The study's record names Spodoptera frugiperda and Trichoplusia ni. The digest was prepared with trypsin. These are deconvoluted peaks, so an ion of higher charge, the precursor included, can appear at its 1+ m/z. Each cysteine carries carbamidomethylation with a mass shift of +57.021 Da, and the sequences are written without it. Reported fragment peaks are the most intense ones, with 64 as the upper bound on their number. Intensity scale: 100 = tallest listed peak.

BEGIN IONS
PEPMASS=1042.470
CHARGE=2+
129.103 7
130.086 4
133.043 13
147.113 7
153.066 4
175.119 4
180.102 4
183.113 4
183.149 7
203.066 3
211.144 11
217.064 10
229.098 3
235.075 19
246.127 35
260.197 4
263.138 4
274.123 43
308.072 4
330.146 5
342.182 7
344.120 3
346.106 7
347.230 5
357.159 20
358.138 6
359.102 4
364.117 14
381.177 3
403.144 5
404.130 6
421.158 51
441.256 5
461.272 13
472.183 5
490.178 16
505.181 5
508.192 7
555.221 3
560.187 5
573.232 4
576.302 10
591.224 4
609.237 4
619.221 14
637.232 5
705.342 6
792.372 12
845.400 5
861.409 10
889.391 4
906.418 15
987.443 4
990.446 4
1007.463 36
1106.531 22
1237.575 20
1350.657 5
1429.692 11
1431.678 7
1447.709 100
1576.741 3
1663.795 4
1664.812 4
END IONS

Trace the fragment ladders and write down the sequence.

Precursor record: m/z 1042.470 | charge 2+ | neutral mass 2082.925 Da.

y ladder from the C-terminus, baseline water + proton = 19.018:
y1 147.113: +128.095 = K
y2 260.197: +113.084 = L/I
y3 347.230: +87.033 = S
y4 461.272: +114.042 = N
y5 576.302: +115.030 = D
y6 705.342: +129.040 = E
y7 792.372: +87.030 = S
y8 906.418: +114.046 = N
y9 1007.463: +101.045 = T
y10 1106.531: +99.068 = V
y11 1237.575: +131.044 = M
y12 1350.657: +113.082 = L/I
y13 1447.709: +97.052 = P
y14 1576.741: +129.032 = E
The last y ion falls 507.19 short of MH+, which corresponds to a gap that this step does not resolve

b ladder as read from the N-terminus, with a proton (1.007) as the base:
b2 274.123: +273.116 = tentatively C(+57.02) + L/I, or S + W, order unknown
b3 421.158: +147.035 = M(+15.99)
b4 508.192: +87.034 = S
b5 637.232: +129.040 = E

Putting the steps together: {273.116}M[Oxidation]SEPLMVTNSEDNSLK. This is not a full sequence. Read L as L or I.

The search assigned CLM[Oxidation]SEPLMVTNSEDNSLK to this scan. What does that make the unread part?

273.116 Da is C[Carbamidomethyl]L, whose residues add up to 273.115.
Total: 2082.927 Da calculated, 2082.925 Da from the precursor.

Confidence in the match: firm
Fragment ions: 1447.71 is y13; 421.16 is b3; 274.12 is b2; 1007.46 is y9; 246.13 is a2; 1106.53 is y10; 1237.58 is y11; 357.16 is b3-CH4SO; 235.08 is internal M[Oxidation]S; 490.18 is b4-H2O; 906.42 is y8; 364.12 is internal M[Oxidation]SE; 619.22 is b5-H2O; 461.27 is y4; 133.04 is a1; 792.37 is y7; 211.14 is internal PL; 1429.69 is y13-H2O; 576.30 is y5; 217.06 is internal M[Oxidation]S-H2O; 342.18 is internal PLM; 508.19 is b4; 346.11 is internal M[Oxidation]SE-H2O; 147.11 is y1; 129.10 is y1-H2O; 183.15 is internal PL-CO; 705.34 is y6; 441.26 is internal PLMV; 403.14 is b3-H2O; 637.23 is b5; 1350.66 is y12; 347.23 is y3; 990.45 is y9-NH3; 889.39 is y8-NH3; 1663.80 is y15; 260.20 is y2; 609.24 is a5; 573.23 is b5-CH4SO; 130.09 is y1-NH3; 1576.74 is y14